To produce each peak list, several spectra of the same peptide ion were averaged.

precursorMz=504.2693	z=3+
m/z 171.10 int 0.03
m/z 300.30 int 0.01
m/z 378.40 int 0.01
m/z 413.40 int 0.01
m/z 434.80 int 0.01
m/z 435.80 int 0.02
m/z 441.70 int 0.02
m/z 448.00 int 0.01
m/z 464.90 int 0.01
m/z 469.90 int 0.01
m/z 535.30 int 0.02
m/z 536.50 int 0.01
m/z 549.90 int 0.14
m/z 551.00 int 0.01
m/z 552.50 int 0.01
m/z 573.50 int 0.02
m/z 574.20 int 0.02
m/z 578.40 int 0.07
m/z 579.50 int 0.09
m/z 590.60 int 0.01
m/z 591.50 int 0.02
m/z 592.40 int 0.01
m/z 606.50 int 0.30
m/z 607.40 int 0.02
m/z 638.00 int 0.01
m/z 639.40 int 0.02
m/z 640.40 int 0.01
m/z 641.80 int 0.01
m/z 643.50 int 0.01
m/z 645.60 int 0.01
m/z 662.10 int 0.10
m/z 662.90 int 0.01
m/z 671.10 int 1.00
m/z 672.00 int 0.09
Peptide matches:
* GLELTEIYM[+15.9949]ARAK (99%)
PTMs: oxidation on M9
Chemical formula: C66H111N17O21S
Calculated mass: 1509.7861 Da
Intensity explained: 72%
Backbone bonds with an ion: 3 of 12
Taxon: Schizosaccharomyces pombe
Explained peaks: y11 2+ at 671.10, y10 2+ at 606.50, y9 2+ at 549.90, y11-H2O 2+ at 662.10, b2 at 171.10

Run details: Taxonomy: Schizosaccharomyces pombe. Frag. method: CID. Fragment m/z values are accurate only to about 0.5.